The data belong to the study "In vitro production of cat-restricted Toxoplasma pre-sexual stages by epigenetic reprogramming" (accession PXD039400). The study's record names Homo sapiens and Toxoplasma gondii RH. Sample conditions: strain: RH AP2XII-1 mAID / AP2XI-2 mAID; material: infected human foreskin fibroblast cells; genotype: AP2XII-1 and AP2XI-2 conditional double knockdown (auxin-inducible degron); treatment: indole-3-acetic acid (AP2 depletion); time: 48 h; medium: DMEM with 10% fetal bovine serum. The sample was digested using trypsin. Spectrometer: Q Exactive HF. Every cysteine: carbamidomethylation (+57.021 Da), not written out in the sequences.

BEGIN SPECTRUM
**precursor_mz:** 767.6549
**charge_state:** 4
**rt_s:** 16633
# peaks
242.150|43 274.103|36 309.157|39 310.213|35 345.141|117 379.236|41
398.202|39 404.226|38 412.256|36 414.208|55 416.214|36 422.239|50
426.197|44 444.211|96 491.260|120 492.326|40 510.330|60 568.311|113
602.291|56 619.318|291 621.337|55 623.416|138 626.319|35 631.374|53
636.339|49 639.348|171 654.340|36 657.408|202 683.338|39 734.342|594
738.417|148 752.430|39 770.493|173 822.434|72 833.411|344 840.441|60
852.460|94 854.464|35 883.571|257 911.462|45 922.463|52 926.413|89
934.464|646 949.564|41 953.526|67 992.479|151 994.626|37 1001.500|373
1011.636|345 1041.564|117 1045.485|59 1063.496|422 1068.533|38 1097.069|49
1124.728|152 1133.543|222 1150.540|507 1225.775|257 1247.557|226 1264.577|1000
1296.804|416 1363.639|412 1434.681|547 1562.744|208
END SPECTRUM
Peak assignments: 404.226 (y3); 491.260 (y4); 619.318 (y5); 734.342 (y6); 833.411 (y7); 934.464 (y8); 1063.496 (y9); 1150.540 (y10); 1264.577 (y11); 1363.639 (y12); 1434.681 (y13); 1562.744 (y14); 1001.500 (y19(2+)); 274.103 (b3); 345.141 (b4); 444.211 (b5); 654.340 (b7); 840.441 (b9); 953.526 (b10); 602.291 (y5-NH3); 1045.485 (y9-H2O); 1247.557 (y11-NH3); 992.479 (y19-H2O(2+)); 426.197 (b5-H2O); 636.339 (b7-H2O); 822.434 (b9-H2O); 416.214 (a5); 242.150 (internal LQ); 310.213 (internal VPI); 412.256 (internal LQAV); 510.330 (internal PIVSL); 568.311 (internal PGATLQ); 623.416 (internal PIVSLL)
First choice: GTDAVPIVSLLPGATLQAVNSETVDQSTQR
Probability correct: 99%
Modifications: none; Formula: C130H219N37O48; Calculated mass: 3066.5833 Da; Cleavages seen: 19 of 29; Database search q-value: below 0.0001; Protein's organism: Toxoplasma gondii; Residues the ladder does not order: G1-D3, P6-I7, V8-S9, P12-L16, T28-R30